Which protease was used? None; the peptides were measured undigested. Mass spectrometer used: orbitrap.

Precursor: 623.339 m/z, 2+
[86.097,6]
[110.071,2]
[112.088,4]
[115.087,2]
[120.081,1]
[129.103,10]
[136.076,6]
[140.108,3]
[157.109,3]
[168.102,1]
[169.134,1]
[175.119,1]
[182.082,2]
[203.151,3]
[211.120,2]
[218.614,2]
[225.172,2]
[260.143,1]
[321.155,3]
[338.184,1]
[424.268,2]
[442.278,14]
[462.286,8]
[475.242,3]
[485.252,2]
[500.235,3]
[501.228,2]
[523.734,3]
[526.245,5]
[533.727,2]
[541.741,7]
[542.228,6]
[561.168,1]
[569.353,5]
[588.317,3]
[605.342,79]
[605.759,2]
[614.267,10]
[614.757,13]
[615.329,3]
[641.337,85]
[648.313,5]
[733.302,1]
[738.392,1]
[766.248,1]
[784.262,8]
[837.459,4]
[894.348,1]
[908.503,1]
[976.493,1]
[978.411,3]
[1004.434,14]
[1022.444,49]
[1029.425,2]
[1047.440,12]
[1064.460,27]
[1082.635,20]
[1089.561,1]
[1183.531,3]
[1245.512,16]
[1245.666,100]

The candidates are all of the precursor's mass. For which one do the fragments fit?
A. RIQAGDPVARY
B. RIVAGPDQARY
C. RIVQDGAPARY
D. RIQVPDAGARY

Result: A, RIQAGDPVARY. Looking at matched b and y ions, we get 9 for A, 6 for B, 6 for C and 6 for D.

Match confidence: very high
Ion assignments:
ion	m/z
y(1) +Y	182.082
y(2) +R	338.184
y(5) +PVA	605.342
y(9)	976.493
y(10) +I	1089.561
b(6)	641.337
b(7) +P	738.392
b(8) +V	837.459
b(9) +A	908.503
y(2)-17	321.155
y(5)-17	588.317
prec	1245.666
PVAR internal	424.268
immonium L/I	86.097
immonium R-17	112.088
immonium Y	136.076